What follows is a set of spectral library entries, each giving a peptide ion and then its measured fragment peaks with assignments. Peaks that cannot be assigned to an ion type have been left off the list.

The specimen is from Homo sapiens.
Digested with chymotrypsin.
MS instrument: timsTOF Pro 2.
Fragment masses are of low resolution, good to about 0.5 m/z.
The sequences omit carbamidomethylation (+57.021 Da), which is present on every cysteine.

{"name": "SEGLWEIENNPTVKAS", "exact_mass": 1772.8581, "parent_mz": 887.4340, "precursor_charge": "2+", "mzs": [305.2, 702.3, 573.3, 602.4, 959.5, 834.9, 815.4, 387.2, 359.2, 1072.5, 779.4, 545.3, 716.4, 816.4, 274.1, 674.3, 878.4, 830.4, 694.4, 703.3, 555.3, 404.3, 1058.5], "intensities": [999, 580, 566, 454, 345, 340, 319, 314, 220, 219, 216, 212, 206, 195, 168, 147, 143, 136, 135, 133, 121, 109, 106], "label": ["y3", "b6", "b5", "y6", "y9", "b15++ or y15-H2O++", "b7", "b4", "a4", "y10", "y14++", "a5", "y7", "b7 M+1", "b3", "a6", "prec-H2O++", "y8", "y12++", "b6 M+1", "b5-H2O", "y4", "b9"]}
Certainty: almost certain

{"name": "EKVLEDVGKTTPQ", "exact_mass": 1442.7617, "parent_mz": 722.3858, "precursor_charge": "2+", "mzs": [713.4, 357.2, 974.5, 1087.6, 730.4, 244.2, 599.4, 813.4, 631.4, 696.4, 657.9, 845.4, 1088.5, 852.5], "intensities": [999, 336, 319, 316, 260, 212, 203, 183, 164, 157, 151, 150, 148, 122], "label": ["prec-H2O++", "b3", "y9", "y10", "y7", "y2", "b5", "b7", "y6", "b6-H2O", "y12++", "y8", "y10 M+1", "b8-H2O"]}
Certainty: almost certain

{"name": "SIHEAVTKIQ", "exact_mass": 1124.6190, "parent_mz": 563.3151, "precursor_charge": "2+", "mzs": [463.3, 467.3, 659.4, 788.5, 489.3, 538.3, 637.3, 338.2, 866.5, 789.5, 320.2, 609.4, 260.2, 738.4, 638.4, 660.4, 439.3, 720.4, 468.3, 867.5, 642.4, 554.3, 979.6, 770.5, 388.3], "intensities": [999, 516, 500, 403, 300, 294, 271, 266, 251, 172, 140, 136, 114, 107, 105, 91, 86, 80, 77, 74, 72, 70, 66, 65, 63], "label": ["y8++", "b4", "y6", "y7", "y4", "b5", "b6", "b3", "b8", "y7 M+1", "b3-H2O", "a6", "y2", "b7", "b6 M+1", "y6 M+1", "a4", "b7-H2O", "b4 M+1", "b8 M+1", "y6-NH3", "prec-H2O++", "b9", "y7-H2O", "y3"]}
Certainty: almost certain